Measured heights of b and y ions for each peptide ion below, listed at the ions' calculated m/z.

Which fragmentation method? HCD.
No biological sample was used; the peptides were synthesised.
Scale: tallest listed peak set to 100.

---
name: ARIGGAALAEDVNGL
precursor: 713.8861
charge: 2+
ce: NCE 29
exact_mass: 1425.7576
peakList:
  132.102: 5  # y1
  189.123: 15  # y2
  228.146: 5  # b2
  299.177: 2  # b7(2+)
  303.166: 26  # y3
  341.230: 3  # b3
  355.719: 11  # b8(2+)
  391.238: 16  # b9(2+)
  398.251: 2  # b4
  402.235: 2  # y4
  455.272: 2  # b5
  455.759: 8  # b10(2+)
  513.272: 27  # b11(2+)
  517.262: 2  # y5
  526.310: 9  # b6
  562.807: 4  # b12(2+)
  597.347: 29  # b7
  619.828: 2  # b13(2+)
  646.304: 1  # y6
  648.339: 27  # b14(2+)
  710.431: 65  # b8
  717.341: 1  # y7
  781.468: 41  # b9
  830.425: 1  # y8
  910.510: 33  # b10
  1025.537: 100  # b11
  1124.606: 40  # b12
  1238.649: 7  # b13
  1295.670: 4  # b14

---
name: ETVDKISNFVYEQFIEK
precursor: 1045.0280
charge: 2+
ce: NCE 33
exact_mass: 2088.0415
peakList:
  147.113: 31  # y1
  231.098: 20  # b2
  276.155: 49  # y2
  389.239: 28  # y3
  445.193: 21  # b4
  536.308: 42  # y4
  573.288: 20  # b5
  664.366: 23  # y5
  686.372: 61  # b6
  773.404: 28  # b7
  793.409: 38  # y6
  822.935: 10  # y13(2+)
  880.449: 7  # y14(2+)
  887.447: 9  # b8
  929.983: 7  # y15(2+)
  956.472: 67  # y7
  1034.515: 10  # b9
  1055.541: 39  # y8
  1133.584: 16  # b10
  1202.609: 24  # y9
  1316.652: 19  # y10
  1403.684: 100  # y11
  1516.768: 29  # y12

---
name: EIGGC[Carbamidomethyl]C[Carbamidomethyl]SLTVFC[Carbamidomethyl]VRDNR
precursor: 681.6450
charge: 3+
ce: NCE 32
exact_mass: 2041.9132
peakList:
  175.119: 4  # y1
  243.134: 4  # b2
  289.162: 40  # y2
  404.189: 1  # y3
  410.198: 3  # y6(2+)
  483.732: 7  # y7(2+)
  533.267: 7  # y8(2+)
  583.790: 30  # y9(2+)
  640.332: 13  # y10(2+)
  683.848: 45  # y11(2+)
  763.864: 64  # y12(2+)
  843.879: 17  # y13(2+)
  872.390: 16  # y14(2+)
  900.901: 100  # y15(2+)
  957.443: 1  # y16(2+)

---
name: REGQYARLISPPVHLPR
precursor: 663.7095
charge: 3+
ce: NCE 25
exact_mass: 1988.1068
peakList:
  175.119: 31  # y1
  272.172: 29  # y2
  408.248: 37  # y7(2+)
  431.220: 100  # b7(2+)
  451.764: 17  # y8(2+)
  487.762: 8  # b8(2+)
  544.304: 11  # b9(2+)
  587.820: 48  # b10(2+)
  634.294: 11  # b5
  636.346: 18  # b11(2+)
  718.436: 12  # y6
  734.407: 48  # b13(2+)
  802.936: 33  # b14(2+)
  815.489: 49  # y7
  852.489: 25  # y15(2+)
  859.478: 53  # b15(2+)
  902.521: 32  # y8
  908.005: 26  # b16(2+)
  917.010: 53  # y16(2+)
  1128.689: 19  # y10

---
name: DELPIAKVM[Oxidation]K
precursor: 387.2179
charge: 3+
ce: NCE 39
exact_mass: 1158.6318
peakList:
  147.113: 100  # y1
  245.077: 32  # b2
  294.148: 25  # y2
  353.220: 7  # y6(2+)
  393.217: 17  # y3
  401.746: 23  # y7(2+)
  521.312: 10  # y4
  592.349: 36  # y5
  705.433: 17  # y6
  802.486: 5  # y7

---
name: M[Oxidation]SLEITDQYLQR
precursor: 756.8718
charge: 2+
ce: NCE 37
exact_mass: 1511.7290
peakList:
  175.119: 35  # y1
  235.075: 71  # b2
  303.178: 13  # y2
  348.159: 63  # b3
  416.262: 12  # y3
  477.201: 16  # b4
  579.325: 16  # y4
  707.383: 81  # y5
  822.410: 30  # y6
  923.458: 100  # y7
  1036.542: 80  # y8
  1165.585: 67  # y9
  1278.669: 27  # y10
  1365.701: 11  # y11

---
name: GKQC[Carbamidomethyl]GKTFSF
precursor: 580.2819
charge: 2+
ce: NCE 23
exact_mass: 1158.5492
peakList:
  166.086: 46  # y1
  186.124: 20  # b2
  253.118: 21  # y2
  454.226: 11  # b8(2+)
  487.724: 10  # y8(2+)
  497.742: 100  # b9(2+)
  686.351: 13  # y6
  846.381: 13  # y7
  974.440: 19  # y8
  994.477: 12  # b9

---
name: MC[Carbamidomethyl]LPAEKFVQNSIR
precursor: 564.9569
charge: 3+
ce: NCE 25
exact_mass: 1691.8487
peakList:
  175.119: 1  # y1
  288.203: 1  # y2
  292.078: 25  # b2
  309.172: 1  # y5(2+)
  358.706: 1  # y6(2+)
  375.235: 1  # y3
  405.162: 10  # b3
  415.699: 1  # b7(2+)
  432.240: 1  # y7(2+)
  489.233: 1  # b8(2+)
  489.278: 2  # y4
  496.288: 1  # y8(2+)
  502.215: 1  # b4
  538.767: 1  # b9(2+)
  560.809: 2  # y9(2+)
  573.252: 1  # b5
  596.328: 3  # y10(2+)
  602.796: 1  # b10(2+)
  617.337: 4  # y5
  644.854: 100  # y11(2+)
  659.818: 1  # b11(2+)
  701.396: 42  # y12(2+)
  702.295: 1  # b6
  716.405: 3  # y6
  781.411: 16  # y13(2+)
  830.390: 1  # b7
  863.473: 4  # y7
  977.458: 1  # b8
  991.568: 1  # y8
  1076.527: 1  # b9
  1120.611: 1  # y9
  1191.648: 1  # y10
  1288.701: 1  # y11

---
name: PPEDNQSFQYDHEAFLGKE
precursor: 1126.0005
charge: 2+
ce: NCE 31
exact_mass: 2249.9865
peakList:
  148.060: 1  # y1
  195.113: 5  # b2
  276.155: 18  # y2
  324.155: 14  # b3
  333.177: 36  # y3
  439.182: 46  # b4
  446.261: 31  # y4
  553.225: 12  # b5
  593.329: 27  # y5
  664.366: 24  # y6
  681.284: 15  # b6
  729.800: 24  # b12(2+)
  768.316: 9  # b7
  793.409: 12  # y7
  794.321: 67  # b13(2+)
  829.840: 100  # b14(2+)
  903.374: 57  # b15(2+)
  915.384: 8  # b8
  930.468: 32  # y8
  959.916: 19  # b16(2+)
  988.427: 9  # b17(2+)
  1043.443: 14  # b9
  1045.495: 8  # y9
  1052.474: 22  # b18(2+)
  1077.474: 14  # y18(2+)
  1206.506: 6  # b10
  1208.558: 10  # y10
  1321.533: 33  # b11
  1336.617: 6  # y11
  1458.592: 9  # b12
  1483.685: 4  # y12
  1587.635: 7  # b13
  1658.672: 5  # b14
  1805.740: 2  # b15
  1812.819: 2  # y15

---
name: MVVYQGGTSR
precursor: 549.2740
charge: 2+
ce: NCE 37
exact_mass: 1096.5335
peakList:
  175.119: 10  # y1
  231.116: 88  # b2
  262.151: 4  # y2
  303.154: 1  # y6(2+)
  330.185: 15  # b3
  363.199: 2  # y3
  384.685: 2  # y7(2+)
  420.220: 6  # y4
  477.242: 54  # y5
  493.248: 1  # b4
  605.300: 50  # y6
  768.363: 100  # y7
  867.432: 98  # y8
  966.500: 11  # y9

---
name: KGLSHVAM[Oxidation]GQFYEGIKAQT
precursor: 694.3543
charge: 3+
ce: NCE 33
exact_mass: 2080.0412
peakList:
  120.066: 44  # y1
  186.124: 5  # b2
  248.124: 14  # y2
  262.153: 11  # b5(2+)
  299.208: 14  # b3
  311.687: 15  # b6(2+)
  347.206: 34  # b7(2+)
  386.240: 6  # b4
  420.723: 36  # b8(2+)
  447.256: 75  # y4
  449.234: 29  # b9(2+)
  513.263: 100  # b10(2+)
  523.299: 54  # b5
  560.340: 9  # y5
  586.798: 40  # b11(2+)
  617.362: 62  # y6
  622.367: 50  # b6
  668.329: 9  # b12(2+)
  693.404: 38  # b7
  746.404: 46  # y7
  761.361: 18  # b14(2+)
  840.440: 17  # b8
  848.412: 7  # y15(2+)
  897.461: 21  # b9
  909.468: 41  # y8
  1025.520: 31  # b10
  1056.536: 19  # y9
  1172.588: 11  # b11

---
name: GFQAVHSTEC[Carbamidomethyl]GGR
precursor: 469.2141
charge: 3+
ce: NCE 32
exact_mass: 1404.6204
peakList:
  175.119: 6  # y1
  205.097: 18  # b2
  225.100: 10  # y4(2+)
  232.140: 3  # y2
  289.162: 14  # y3
  333.156: 5  # b3
  404.193: 2  # b4
  449.193: 32  # y4
  452.191: 72  # y8(2+)
  501.725: 12  # y9(2+)
  537.243: 18  # y10(2+)
  578.235: 16  # y5
  601.273: 8  # y11(2+)
  679.283: 34  # y6
  766.315: 100  # y7
  903.374: 38  # y8
  1002.442: 9  # y9
  1073.479: 1  # y10

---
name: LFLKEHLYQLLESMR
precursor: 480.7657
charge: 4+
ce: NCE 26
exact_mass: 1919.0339
peakList:
  175.119: 10  # y1
  261.160: 16  # b2
  306.159: 3  # y2
  374.244: 2  # b3
  391.554: 2  # b9(3+)
  393.191: 33  # y3
  522.234: 100  # y4
  522.797: 4  # b8(2+)
  586.827: 74  # b9(2+)
  635.318: 17  # y5
  643.369: 50  # b10(2+)
  1172.646: 2  # b9